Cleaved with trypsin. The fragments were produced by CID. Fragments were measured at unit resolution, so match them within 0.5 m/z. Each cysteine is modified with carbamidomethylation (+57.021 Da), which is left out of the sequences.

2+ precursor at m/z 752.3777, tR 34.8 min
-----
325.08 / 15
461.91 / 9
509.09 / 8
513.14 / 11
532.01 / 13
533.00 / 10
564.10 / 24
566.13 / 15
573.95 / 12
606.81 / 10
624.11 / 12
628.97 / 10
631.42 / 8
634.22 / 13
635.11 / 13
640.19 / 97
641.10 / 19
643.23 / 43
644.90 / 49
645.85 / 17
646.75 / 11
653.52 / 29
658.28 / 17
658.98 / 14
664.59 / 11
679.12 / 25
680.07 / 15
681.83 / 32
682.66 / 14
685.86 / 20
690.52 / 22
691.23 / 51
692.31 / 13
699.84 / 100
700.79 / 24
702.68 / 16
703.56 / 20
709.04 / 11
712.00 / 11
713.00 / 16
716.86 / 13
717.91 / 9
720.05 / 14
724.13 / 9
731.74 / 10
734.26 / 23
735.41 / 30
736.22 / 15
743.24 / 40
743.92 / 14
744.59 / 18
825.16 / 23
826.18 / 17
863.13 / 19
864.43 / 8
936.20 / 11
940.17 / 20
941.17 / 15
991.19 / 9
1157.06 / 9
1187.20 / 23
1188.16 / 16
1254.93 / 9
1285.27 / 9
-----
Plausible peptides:
  TSKPVQIADCGQLS [almost certain]
Modifications: only the fixed ones | Calculated monoisotopic mass: 1502.7399 Da | Bonds covered: 8 of 13
Ion assignments: 513.14 b(5)+; 564.10 y(5)+; 624.11 b(6)-NH3+; 643.23 b(12)++; 658.28 y(12)++; 679.12 y(6)+; 699.84 b(13)++; 743.24 prec-H2O++; 825.16 b(8)+; 863.13 y(8)+; 940.17 b(9)+; 941.17 b(9)+ M+1; 991.19 y(9)+; 1187.20 y(11)+; 1188.16 y(11)+ M+1; 1285.27 b(12)+